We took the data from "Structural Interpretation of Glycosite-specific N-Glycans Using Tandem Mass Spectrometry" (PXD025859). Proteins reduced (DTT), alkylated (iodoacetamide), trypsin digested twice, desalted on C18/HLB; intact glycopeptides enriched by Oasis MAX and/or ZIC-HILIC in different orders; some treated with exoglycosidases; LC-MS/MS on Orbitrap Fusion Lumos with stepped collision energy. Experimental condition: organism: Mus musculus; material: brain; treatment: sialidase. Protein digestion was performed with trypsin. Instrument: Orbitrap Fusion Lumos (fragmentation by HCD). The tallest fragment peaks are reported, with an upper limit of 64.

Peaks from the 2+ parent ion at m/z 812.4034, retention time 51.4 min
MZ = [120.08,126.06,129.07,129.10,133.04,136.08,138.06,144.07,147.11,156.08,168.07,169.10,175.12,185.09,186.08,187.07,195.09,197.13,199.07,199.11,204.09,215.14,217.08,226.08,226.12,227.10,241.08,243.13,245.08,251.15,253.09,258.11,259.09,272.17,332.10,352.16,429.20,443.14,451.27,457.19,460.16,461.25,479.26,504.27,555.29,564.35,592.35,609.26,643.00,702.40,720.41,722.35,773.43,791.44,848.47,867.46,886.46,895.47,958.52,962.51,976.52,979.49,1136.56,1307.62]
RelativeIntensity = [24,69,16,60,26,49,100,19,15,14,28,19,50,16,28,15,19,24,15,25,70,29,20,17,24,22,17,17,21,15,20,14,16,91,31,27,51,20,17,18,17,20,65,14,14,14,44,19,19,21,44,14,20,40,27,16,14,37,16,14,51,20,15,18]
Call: EIVHIQAGQC(cam)GNQIG
Confidence in the match: 0.50
Competing matches: EIVHLQAGQC(cam)GNQIG, probability 0.50
Labelled peaks (top candidate): b4 at 479.26, b9 at 976.52, b6 at 720.41, b5 at 592.35, b7 at 791.44, internal C(cam)GN at 332.10, a2 at 215.14, b8 at 848.47, imm. C(cam) at 133.04, b6-H2O at 702.40, b7-H2O at 773.43, b4-H2O at 461.25, b12 at 1307.62, internal QC(cam)GN at 460.16, b2 at 243.13, a4 at 451.27, b9-H2O at 958.52, b10 at 1136.56, a5 at 564.35